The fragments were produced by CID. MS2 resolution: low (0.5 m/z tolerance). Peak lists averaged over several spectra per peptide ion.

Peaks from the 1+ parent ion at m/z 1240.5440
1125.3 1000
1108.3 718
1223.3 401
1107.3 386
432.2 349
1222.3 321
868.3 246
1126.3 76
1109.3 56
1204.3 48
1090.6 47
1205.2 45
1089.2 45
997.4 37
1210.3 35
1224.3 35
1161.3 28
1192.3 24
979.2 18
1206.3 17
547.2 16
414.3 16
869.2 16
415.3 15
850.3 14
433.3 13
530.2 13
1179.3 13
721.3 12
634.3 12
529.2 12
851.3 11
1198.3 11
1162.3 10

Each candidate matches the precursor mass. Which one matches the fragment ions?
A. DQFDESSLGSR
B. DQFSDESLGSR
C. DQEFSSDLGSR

Candidate C, DQEFSSDLGSR.

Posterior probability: 0.99
Matched peaks: 432.2 [y4], 433.3 [y4 iso1], 868.3 [y8], 869.2 [y8 iso1], 997.4 [y9], 1125.3 [y10], 1126.3 [y10 iso1], 1222.3 [precursor-H2O]